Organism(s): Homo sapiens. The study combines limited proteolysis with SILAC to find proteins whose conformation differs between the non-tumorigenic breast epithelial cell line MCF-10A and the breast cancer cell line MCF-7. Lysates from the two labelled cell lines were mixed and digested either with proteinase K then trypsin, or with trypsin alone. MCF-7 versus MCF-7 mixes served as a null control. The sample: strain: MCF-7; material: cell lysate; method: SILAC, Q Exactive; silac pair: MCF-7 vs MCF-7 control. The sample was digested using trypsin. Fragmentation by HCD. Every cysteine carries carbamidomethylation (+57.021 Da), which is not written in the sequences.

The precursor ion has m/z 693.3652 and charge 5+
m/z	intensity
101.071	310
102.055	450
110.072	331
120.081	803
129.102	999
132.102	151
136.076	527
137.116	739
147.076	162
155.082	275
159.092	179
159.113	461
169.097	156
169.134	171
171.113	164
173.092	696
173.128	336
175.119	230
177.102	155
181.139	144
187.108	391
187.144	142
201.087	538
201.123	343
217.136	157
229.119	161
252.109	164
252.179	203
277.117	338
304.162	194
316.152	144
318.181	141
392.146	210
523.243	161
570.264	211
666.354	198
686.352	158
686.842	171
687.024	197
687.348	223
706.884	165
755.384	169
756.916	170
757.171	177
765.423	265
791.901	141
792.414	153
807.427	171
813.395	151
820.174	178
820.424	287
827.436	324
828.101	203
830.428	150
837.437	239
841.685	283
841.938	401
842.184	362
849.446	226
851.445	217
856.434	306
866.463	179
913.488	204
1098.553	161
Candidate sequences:
1. VSLDVNHFAPDELTVKTKDGVVEITGKHEER: 90%
PTMs: none
Elemental formula: C151H244N42O51
Monoisotopic mass: 3461.7791 Da
Source protein: Heat shock protein beta-1 (HSPB1, P04792)
Taxon: Homo sapiens
Assigned peaks:
ion	m/z
immonium E	102.055
immonium H	110.072
immonium F	120.081
a2	159.113
b2-H2O	169.097
y1	175.119
b2	187.108
y2	304.162
int. SLD	316.152
y4	570.264
y6	755.384
y22^3	827.436
y15^2	849.446
y7	856.434
y16^2	913.488
y9	1098.553